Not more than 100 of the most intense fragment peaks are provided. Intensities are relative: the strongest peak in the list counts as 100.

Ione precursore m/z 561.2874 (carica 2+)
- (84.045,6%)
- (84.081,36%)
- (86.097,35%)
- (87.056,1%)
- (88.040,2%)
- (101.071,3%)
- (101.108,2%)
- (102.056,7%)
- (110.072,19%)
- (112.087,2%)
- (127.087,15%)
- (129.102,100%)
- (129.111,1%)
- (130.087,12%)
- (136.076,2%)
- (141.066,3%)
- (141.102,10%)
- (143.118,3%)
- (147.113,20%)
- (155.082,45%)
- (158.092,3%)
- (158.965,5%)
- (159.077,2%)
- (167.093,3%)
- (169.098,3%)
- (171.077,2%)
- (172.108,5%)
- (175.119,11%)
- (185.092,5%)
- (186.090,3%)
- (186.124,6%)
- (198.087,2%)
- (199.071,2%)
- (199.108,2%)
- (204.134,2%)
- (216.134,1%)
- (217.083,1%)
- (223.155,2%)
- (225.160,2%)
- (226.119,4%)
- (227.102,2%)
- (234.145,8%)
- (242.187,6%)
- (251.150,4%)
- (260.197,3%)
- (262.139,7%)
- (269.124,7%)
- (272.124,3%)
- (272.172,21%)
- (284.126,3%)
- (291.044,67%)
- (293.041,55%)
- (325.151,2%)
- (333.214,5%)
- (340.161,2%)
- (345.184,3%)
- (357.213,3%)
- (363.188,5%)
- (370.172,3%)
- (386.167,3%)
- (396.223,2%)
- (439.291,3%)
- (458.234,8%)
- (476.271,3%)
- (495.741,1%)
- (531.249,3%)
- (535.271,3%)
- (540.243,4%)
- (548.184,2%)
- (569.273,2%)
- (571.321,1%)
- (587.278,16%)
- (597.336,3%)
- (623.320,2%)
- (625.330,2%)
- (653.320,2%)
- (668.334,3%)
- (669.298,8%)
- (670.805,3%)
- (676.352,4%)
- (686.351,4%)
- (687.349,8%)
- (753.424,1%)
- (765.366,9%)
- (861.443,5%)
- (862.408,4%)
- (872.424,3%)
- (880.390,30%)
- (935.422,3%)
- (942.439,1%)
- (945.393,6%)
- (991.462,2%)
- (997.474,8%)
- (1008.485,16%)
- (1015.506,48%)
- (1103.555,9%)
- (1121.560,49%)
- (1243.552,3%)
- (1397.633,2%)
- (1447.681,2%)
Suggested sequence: LKDTESDVSK
Assignment confidence: secure, 99%
Error: -0.8 ppm
Intensity explained: 35%
Measured neutral mass: 1120.560 Da
Order not shown by the fragments: T4-E5, S6-D7
Identified fragments: immonium E-H2O (84.045), immonium K-NH3 (84.081), immonium L/I (86.097), immonium D (88.040), immonium K (101.108), immonium E (102.056), y1-H2O (129.102), y1-NH3 (130.087), y1 (147.113), y2-H2O (216.134), b2-NH3 (225.160), y2 (234.145), b2 (242.187), y3 (333.214), b3 (357.213), y9-H2O²⁺ (495.741), y5 (535.271), y7 (765.366), y8 (880.390), y9-NH3 (991.462), y9 (1008.485)

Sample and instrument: The sample originates from Mus musculus. Conditions of this sample: strain: NOD; material: pancreatic islets. Proteins were cut into peptides with trypsin. Recorded on timsTOF. Note that fragments of known charge are reported as if singly charged.